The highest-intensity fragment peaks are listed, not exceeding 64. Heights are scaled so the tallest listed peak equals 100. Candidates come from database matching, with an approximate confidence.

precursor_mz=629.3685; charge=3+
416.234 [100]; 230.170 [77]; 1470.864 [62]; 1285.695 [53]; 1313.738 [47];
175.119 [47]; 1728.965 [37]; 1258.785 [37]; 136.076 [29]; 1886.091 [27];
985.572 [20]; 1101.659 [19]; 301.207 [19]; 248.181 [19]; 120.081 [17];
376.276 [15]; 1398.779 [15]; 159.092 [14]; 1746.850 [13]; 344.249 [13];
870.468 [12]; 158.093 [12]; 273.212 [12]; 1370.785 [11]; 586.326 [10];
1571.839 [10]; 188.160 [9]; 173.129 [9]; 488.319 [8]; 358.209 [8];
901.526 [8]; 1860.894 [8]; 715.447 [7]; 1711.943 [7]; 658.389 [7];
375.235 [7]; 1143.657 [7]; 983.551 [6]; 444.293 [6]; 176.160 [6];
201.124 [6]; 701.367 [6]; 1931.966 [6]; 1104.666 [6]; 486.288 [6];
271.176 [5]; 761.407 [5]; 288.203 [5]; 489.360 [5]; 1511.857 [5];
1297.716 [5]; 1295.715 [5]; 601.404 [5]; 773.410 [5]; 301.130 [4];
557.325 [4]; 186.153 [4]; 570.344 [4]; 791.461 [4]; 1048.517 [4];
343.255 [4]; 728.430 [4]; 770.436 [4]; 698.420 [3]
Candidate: [TMT6plex]-ADPDK[TMT6plex]WNIISLR
Estimated probability: 0.99
Modified residues: a TMT 6/10/11-plex tag on the N-terminus and a TMT 6/10/11-plex tag on K5 | Formula: C80[13C]8H142N20[15N]2O23 | Theoretical neutral mass: 1885.0827 Da | Explained intensity: 65% | Bonds covered: 10 of 11
Labelled peaks: b2+ (416.234); cleaved tag (230.170); y10+ (1470.864); b7+ (1285.695); y1+ (175.119); y8+ (1258.785); prec+ (1886.091); b5+ (985.572); b1+ (301.207); b8+ (1398.779); W immonium (159.092); internal PDK[TMT6plex]WN (870.468); y1-NH3+ (158.093); a1+ (273.212); a8+ (1370.785); b6++ (586.326); internal IS-CO (173.129); y4+ (488.319); y3-NH3+ (358.209); y7+ (901.526); y6+ (715.447); internal K[TMT6plex]WN (658.389); y3+ (375.235); internal PDK[TMT6plex]WNI (983.551); internal IS (201.124); y2-NH3+ (271.176); y2+ (288.203); b9+ (1511.857); y5+ (601.404); internal DK[TMT6plex]WN (773.410); internal WN (301.130); internal PDK[TMT6plex] (570.344); y6-NH3+ (698.420)

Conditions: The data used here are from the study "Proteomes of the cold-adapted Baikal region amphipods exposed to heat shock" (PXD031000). Conditions of this sample: organism: Eulimnogammarus cyaneus; material: whole body; mixed conditions: heat shock (24.6 °C, 24 h), control 6 °C before and after exposition, pooled reference. Proteolysis: trypsin. Tandem mass spectra were obtained on Q Exactive. Multiply charged fragments may be listed at their singly charged m/z, since the data were charge-deconvoluted.